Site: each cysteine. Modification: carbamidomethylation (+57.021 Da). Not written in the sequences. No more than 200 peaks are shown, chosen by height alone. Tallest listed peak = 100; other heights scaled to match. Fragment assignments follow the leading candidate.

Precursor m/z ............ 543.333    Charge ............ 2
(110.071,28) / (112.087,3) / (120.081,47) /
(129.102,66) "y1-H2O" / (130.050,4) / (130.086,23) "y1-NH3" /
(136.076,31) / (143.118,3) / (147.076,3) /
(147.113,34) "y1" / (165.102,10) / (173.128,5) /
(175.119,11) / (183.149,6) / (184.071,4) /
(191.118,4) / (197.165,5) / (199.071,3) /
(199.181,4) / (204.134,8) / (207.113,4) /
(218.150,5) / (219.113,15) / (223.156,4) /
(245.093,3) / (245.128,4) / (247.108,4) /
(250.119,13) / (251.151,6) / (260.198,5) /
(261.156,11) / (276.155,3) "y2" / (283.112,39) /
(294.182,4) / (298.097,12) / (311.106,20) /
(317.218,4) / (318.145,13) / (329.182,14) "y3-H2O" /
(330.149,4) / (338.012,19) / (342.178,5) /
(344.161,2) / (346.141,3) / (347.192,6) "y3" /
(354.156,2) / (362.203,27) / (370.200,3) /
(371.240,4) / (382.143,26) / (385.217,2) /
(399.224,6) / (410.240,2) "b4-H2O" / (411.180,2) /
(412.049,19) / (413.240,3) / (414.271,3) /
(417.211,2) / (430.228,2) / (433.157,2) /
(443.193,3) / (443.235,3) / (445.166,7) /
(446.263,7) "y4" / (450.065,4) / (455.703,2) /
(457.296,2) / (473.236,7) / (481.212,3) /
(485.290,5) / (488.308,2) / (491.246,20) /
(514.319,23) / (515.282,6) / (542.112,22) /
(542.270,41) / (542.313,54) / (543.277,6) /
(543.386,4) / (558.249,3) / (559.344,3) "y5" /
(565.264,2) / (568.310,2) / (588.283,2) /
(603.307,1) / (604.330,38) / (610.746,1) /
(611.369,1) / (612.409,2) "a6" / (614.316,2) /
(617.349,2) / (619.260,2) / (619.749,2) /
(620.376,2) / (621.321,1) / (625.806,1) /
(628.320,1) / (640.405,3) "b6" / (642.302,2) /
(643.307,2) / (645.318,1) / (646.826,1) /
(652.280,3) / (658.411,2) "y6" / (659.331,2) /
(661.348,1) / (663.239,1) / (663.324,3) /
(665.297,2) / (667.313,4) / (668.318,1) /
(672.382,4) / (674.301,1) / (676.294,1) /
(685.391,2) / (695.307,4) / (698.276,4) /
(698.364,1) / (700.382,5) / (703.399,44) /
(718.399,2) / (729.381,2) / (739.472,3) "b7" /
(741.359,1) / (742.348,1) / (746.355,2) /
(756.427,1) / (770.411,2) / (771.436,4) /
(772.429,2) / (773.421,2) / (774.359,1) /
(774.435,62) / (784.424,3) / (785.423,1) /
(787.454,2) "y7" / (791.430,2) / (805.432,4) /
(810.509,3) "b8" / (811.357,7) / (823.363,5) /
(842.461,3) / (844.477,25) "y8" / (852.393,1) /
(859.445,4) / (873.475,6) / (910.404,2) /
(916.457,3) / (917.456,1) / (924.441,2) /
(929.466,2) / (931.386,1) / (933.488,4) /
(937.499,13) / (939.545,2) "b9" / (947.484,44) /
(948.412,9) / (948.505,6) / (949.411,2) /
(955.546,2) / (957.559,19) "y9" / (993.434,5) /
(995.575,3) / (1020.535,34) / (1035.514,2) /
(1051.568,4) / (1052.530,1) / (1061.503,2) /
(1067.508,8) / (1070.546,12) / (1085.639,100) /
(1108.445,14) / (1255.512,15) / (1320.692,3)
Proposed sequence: KLGEVIVAEK
Chance of being right: 0.90
Other contenders: n/a
Elemental formula: C49H88N12O15
Explained intensity: 15%
Bonds covered: 9 of 9
Neutral mass: 1084.651 Da
Residues whose order the peaks leave open: none
Likely also present: FCHIHQSTEDLIK/3 at m/z 543.27, with 260.198 y2, 445.166 b3, 488.308 y4, 558.249 b4, 617.349 y5, 695.307 b5, 718.399 y6, 805.432 y7, 823.363 b6, 910.404 b7, 933.488 y8, 1070.546 y9, 1255.512 b10, 1320.692 y11

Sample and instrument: Digested with trypsin. Instrument: Orbitrap Exploris 480.